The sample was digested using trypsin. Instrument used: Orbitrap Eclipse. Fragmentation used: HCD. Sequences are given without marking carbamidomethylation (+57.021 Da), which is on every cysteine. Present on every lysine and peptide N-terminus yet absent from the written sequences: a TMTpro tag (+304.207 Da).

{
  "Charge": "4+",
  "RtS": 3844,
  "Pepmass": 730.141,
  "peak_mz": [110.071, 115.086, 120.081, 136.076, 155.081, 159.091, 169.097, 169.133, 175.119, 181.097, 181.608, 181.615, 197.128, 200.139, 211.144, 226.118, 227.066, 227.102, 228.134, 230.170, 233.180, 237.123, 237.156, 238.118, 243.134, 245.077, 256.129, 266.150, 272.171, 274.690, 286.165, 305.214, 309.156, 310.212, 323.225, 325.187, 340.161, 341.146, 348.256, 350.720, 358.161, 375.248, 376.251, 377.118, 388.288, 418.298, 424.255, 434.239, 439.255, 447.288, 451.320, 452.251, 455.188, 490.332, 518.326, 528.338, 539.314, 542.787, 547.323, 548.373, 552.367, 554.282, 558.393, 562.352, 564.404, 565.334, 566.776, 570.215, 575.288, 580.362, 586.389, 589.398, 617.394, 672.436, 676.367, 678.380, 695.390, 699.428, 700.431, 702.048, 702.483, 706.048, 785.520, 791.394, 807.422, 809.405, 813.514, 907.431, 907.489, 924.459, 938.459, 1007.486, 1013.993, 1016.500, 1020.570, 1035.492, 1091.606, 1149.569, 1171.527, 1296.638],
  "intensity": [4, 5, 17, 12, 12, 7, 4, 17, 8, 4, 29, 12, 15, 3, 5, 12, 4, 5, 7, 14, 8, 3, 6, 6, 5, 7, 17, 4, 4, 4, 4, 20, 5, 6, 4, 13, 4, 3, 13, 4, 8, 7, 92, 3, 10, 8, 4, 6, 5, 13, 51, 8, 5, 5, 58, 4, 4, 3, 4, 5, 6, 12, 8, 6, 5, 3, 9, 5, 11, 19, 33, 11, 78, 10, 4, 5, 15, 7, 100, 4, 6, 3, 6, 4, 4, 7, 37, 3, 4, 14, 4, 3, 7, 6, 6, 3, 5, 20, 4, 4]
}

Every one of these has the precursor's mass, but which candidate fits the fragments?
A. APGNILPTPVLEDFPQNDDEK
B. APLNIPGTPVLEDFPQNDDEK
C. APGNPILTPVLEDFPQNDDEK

Candidate B.

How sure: 99%
Identified fragments: 120.08 [F immonium]; 238.12 [internal PGT-H2O]; 256.13 [internal PGT]; 305.21 [whole tag]; 310.21 [internal PVL]; 325.19 [internal PLN]; 340.16 [internal PQN]; 348.26 [a1]; 358.16 [internal LED]; 376.25 [b1]; 439.26 [internal PVLE]; 451.32 [y1]; 452.25 [internal PGTPV]; 455.19 [internal PQND]; 554.28 [internal PVLED]; 558.39 [a3]; 562.35 [y2-H2O]; 565.33 [internal PGTPVL]; 566.78 [y7-NH3++]; 570.22 [internal PQNDD]; 575.29 [y7++]; 580.36 [y2]; 586.39 [b3]; 672.44 [a4]; 695.39 [y3]; 700.43 [b4]; 785.52 [a5]; 813.51 [b5]; 907.43 [y5-NH3]; 924.46 [y5]; 1035.49 [y6-NH3]; 1149.57 [y7]; 1296.64 [y8]